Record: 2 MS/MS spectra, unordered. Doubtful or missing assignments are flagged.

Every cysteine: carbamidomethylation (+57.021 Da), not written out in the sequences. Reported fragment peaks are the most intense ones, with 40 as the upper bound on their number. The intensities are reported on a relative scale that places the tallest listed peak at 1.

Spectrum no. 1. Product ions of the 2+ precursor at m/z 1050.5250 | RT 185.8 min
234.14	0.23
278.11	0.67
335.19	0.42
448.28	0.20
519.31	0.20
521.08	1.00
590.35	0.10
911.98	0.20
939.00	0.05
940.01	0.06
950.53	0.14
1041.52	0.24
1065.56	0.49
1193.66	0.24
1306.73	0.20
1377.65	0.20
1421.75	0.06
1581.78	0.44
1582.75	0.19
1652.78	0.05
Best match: YNIQCDLKDGGVFAALTSK
Reliability: uncertain, 50%
Next best: YNIQCDLKDGGVFAAITSK - uncertain, 50%
Precursor neutral mass: 2099.035 Da
Fragment ions for the first candidate: 234.14 y2, 278.11 b2, 335.19 y3, 448.28 y4, 519.31 y5, 590.35 y6, 911.98 y17(2+), 950.53 y10, 1041.52 precursor-H2O(2+), 1065.56 y11, 1193.66 y12, 1306.73 y13, 1421.75 y14, 1581.78 y15, 1652.78 b15

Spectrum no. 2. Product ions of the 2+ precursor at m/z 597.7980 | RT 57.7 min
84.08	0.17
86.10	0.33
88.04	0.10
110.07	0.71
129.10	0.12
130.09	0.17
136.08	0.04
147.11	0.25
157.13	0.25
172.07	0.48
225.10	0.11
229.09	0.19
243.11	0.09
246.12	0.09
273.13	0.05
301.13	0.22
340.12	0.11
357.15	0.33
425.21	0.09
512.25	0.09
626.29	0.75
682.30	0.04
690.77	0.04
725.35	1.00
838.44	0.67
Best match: NGGQIVNSYSR
Reliability: probable, 95%
Next best: NGGQLVNSYSR - outside chance, 5%
Precursor mass error: +2.1 ppm; Precursor neutral mass: 1193.581 Da
Fragment ions for the first candidate: 86.10 L/I immonium, 136.08 Y immonium, 172.07 b2, 229.09 b3, 243.11 int. GGQ, 340.12 b4-NH3, 357.15 b4, 425.21 y3, 512.25 y4, 626.29 y5, 725.35 y6, 838.44 y7

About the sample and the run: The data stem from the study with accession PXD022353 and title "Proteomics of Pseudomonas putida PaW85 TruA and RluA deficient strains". Sample source (organism): Pseudomonas putida KT2440. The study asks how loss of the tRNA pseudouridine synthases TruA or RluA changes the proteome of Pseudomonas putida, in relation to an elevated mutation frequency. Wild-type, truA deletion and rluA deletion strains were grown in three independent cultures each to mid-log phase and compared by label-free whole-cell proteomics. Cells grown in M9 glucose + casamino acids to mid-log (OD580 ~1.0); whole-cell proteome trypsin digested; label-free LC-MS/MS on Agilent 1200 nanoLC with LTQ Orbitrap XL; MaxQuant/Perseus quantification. The proteins were cleaved with trypsin. Measurements were performed with LTQ Orbitrap XL as the instrument.